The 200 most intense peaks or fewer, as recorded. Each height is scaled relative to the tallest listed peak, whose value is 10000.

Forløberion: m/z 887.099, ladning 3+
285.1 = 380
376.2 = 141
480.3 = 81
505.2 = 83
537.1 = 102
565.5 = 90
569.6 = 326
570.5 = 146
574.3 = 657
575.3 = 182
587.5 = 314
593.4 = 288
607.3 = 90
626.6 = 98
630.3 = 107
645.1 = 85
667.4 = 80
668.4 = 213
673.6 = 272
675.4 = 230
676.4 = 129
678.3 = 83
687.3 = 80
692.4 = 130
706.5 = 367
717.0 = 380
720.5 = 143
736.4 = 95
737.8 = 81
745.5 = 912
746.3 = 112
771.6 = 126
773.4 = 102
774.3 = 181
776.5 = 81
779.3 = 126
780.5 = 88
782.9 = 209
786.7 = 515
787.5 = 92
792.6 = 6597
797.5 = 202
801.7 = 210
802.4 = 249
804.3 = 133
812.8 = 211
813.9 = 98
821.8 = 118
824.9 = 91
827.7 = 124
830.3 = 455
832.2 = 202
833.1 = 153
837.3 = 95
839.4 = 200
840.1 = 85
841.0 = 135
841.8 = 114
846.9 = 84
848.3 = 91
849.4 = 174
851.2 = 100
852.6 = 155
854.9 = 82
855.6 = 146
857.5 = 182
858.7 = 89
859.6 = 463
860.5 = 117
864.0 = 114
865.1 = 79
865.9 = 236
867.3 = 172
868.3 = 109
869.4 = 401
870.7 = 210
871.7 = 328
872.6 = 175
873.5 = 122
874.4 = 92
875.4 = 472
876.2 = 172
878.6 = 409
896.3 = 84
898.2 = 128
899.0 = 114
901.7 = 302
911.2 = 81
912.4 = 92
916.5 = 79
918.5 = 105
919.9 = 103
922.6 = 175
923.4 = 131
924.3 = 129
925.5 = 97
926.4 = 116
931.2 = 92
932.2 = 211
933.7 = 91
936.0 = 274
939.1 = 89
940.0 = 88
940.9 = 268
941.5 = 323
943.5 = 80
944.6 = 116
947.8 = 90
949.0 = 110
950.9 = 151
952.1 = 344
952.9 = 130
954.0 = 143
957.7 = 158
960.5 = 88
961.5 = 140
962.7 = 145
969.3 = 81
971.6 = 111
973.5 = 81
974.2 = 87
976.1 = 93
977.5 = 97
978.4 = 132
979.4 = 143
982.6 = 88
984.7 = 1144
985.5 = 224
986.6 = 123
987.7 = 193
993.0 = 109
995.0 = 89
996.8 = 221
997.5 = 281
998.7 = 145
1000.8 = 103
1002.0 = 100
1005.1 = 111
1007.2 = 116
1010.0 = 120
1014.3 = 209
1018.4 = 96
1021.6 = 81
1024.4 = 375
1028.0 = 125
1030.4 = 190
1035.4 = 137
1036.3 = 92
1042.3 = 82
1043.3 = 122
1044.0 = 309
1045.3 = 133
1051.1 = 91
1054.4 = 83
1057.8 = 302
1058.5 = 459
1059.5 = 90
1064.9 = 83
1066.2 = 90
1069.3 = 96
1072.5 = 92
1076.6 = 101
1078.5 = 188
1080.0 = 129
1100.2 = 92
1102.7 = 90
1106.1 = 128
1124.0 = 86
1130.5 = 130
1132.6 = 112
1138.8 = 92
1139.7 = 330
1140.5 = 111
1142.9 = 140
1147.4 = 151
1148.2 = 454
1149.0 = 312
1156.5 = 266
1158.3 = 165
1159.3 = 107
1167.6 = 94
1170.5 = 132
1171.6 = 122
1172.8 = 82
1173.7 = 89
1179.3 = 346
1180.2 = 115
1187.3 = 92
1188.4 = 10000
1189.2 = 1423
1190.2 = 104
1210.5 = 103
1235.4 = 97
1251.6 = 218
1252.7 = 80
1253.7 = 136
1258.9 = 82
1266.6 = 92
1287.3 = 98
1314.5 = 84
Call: NGLPYFSYDLGSGDTHTM(ox)IPTK(tmt)
Probability correct: 95%
Bonds covered: 8 of 21
From protein: Laminin subunit alpha-2 (LAMA2, P24043)
Residues whose order the peaks leave open: N1-L3, Y5-F6, D9-L10, S12-I19, P20-K22
Assignments: 285.1 (b3) | 574.3 (y3) | 575.3 (y3 13C) | 675.4 (b6-NH3) | 676.4 (b6-NH3 13C) | 717.0 (y11++) | 745.5 (y12++) | 792.6 (y19+++) | 859.6 (y14++) | 940.9 (y15++) | 984.7 (y16++) | 1139.7 (y18++) | 1188.4 (y19++)

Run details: Sample organism: Homo sapiens. The protease here was trypsin. Instrument: Orbitrap Fusion (fragmentation by CID). MS2 resolution: low (0.5 m/z tolerance).